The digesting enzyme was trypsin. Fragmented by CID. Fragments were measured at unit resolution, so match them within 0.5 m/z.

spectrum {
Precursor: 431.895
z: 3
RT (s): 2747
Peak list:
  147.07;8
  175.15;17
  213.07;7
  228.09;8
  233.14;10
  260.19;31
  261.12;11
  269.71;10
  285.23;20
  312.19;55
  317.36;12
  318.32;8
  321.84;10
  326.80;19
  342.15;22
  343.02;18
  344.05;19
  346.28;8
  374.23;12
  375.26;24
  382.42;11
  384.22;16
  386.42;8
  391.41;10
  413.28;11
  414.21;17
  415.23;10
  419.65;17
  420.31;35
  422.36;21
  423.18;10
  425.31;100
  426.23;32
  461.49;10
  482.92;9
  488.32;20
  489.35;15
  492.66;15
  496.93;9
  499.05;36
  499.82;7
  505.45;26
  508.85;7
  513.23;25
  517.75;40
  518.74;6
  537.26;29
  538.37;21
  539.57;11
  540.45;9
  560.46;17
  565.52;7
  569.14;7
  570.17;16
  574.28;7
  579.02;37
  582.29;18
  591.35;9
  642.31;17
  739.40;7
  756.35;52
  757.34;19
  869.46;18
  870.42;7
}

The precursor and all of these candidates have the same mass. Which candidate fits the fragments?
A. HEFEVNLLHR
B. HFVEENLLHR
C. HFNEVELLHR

Choice B, HFVEENLLHR. For the b and y ions, the match counts are 14 for A, 18 for B and 13 for C.

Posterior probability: 99%
Assignments:
175.15	y1
213.07	y3(2+)
269.71	y4(2+)
285.23	b2
312.19	y2
321.84	b5(2+)
326.80	y5(2+)
384.22	b3
386.42	y9(3+)
391.41	y6(2+)
425.31	y3
426.23	y3+i
482.92	b8-H2O(2+)
505.45	y8(2+)
513.23	b4
538.37	y4
560.46	b9(2+)
579.02	y9(2+)
642.31	b5
739.40	b6-NH3
756.35	b6
757.34	b6+i
869.46	b7
870.42	b7+i